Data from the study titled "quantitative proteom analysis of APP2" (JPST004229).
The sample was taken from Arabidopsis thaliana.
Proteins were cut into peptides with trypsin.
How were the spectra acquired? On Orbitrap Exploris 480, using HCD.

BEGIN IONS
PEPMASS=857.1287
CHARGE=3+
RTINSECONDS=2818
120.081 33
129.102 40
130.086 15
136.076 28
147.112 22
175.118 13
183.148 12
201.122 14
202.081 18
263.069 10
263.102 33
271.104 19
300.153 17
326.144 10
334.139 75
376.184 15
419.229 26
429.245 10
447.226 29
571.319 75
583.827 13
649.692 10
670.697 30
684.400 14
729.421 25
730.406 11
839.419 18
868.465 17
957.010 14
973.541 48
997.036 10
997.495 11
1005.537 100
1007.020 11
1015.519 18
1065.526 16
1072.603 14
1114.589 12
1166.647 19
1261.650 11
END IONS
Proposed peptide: FDAILPPGQGAIM[Oxidation]AVGASKPTVVADK, 0.90
Chemical formula: C115H189N29O35S | Theoretical neutral mass: 2568.3622 Da | Backbone bonds with an ion: 8 of 25 | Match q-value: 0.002
Peak annotations: 120.081 immonium F | 129.102 y1-H2O | 130.086 y1-NH3 | 147.112 y1 | 263.102 b2 | 300.153 int. DAI | 334.139 b3 | 419.229 a4 | 447.226 b4 | 729.421 y7 | 957.010 y20(2+) | 973.541 y21-CH4SO(2+) | 997.036 y21-NH3(2+) | 1005.537 y21(2+) | 1072.603 y11